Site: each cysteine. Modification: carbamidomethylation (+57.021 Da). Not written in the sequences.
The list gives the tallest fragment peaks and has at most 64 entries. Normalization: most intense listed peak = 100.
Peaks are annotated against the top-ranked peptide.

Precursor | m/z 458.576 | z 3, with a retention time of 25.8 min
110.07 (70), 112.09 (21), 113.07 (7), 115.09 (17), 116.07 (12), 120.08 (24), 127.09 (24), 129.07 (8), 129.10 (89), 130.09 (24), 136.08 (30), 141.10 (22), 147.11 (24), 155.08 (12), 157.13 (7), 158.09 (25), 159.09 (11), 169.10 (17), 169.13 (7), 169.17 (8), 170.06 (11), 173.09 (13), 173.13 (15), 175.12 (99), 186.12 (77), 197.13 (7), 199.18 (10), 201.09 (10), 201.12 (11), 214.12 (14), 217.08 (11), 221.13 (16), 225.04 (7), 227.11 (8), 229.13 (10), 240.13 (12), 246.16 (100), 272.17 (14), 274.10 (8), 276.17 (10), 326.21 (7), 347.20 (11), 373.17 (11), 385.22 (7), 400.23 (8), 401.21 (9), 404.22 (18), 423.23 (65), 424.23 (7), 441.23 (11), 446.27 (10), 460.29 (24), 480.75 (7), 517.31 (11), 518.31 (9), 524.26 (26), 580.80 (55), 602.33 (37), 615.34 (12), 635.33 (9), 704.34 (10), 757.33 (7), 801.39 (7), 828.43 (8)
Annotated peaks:
ion	m/z
y1	175.12
y2	246.16
y4	404.22
y6	602.33
y8++	423.23
y9++	480.75
y10++	524.26
y11++	580.80
b2	214.12
y1-NH3	158.09
y2-NH3	229.13
y8-NH3	828.43
a2	186.12
internal LS-CO	173.13
internal LS	201.12
imm(R-NH3)	112.09
ID: NVLSDSRPTSAAR
Certainty: 0.99
Competing matches: -
Mods: none
Chemical formula: C55H96N20O21
Monoisotopic mass: 1372.7059 Da
Explained intensity: 45%
Bond coverage: 8 of 12
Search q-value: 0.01
Species: Oryctolagus cuniculus

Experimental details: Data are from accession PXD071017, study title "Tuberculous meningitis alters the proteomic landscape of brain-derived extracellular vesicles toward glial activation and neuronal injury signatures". The sample under study is from Oryctolagus cuniculus. Experimental condition: material: brain-derived extracellular vesicles. The protease here was trypsin. Which instrument? Orbitrap Exploris 240.